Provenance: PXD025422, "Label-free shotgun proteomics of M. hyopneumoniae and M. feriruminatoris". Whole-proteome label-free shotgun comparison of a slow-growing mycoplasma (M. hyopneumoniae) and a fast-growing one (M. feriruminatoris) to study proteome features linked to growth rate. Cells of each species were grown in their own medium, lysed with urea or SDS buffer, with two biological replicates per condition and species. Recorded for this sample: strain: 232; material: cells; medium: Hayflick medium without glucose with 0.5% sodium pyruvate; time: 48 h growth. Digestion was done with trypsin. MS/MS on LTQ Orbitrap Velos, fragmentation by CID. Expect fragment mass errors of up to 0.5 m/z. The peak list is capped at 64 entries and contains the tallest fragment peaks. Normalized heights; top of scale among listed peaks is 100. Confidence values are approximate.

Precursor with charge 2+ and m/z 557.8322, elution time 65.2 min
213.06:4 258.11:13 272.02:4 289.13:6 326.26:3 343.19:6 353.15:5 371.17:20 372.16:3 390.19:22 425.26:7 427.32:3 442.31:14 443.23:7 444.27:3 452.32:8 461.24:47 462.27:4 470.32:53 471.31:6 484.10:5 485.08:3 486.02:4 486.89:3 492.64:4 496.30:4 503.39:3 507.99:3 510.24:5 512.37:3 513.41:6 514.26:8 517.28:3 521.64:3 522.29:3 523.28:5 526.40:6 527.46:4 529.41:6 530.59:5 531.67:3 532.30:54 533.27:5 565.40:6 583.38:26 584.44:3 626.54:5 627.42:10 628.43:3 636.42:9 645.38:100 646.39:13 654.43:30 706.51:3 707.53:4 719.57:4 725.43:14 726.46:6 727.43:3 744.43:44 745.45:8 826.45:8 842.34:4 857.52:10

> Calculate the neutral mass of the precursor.
1113.650 Da, i.e. (m/z − 1.00728) × 2.

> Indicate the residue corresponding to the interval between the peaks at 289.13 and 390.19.
For a gap of 101.06, the match is threonine (T), with residue mass 101.05.

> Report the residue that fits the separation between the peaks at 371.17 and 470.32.
A gap of 99.15 fits valine (V), residue mass 99.07.

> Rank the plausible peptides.
SGLLVIAATNR (confident, 99%)

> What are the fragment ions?
b3 258.11, y2 289.13, a4 343.19, b4-H2O 353.15, b4 371.17, y3 390.19, a5 442.31, b5-H2O 452.32, y4 461.24, y4 iso1 462.27, b5 470.32, b5 iso1 471.31, y5-H2O or y10++ 514.26, y5 532.30, y5 iso1 533.27, b6-H2O 565.40, b6 583.38, b6 iso1 584.44, y6-H2O 627.42, b7-H2O 636.42, y6 645.38, y6 iso1 646.39, b7 654.43, b8-H2O 707.53, b8 725.43, y7 744.43, y7 iso1 745.45, b9 826.45, y8 857.52

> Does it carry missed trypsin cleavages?
Zero missed sites.

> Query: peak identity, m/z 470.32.
Peak at m/z 470.32, assigned b5: the first 5 residues (SGLLV), charge 1+.

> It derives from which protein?
ATP-dependent zinc metalloprotease FtsH (ftsH, Q601M7, Mesomycoplasma hyopneumoniae), residues 366 to 376.

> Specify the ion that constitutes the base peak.
The annotation at m/z 645.38 is y6, which stands for the last 6 residues (IAATNR), charge 1+.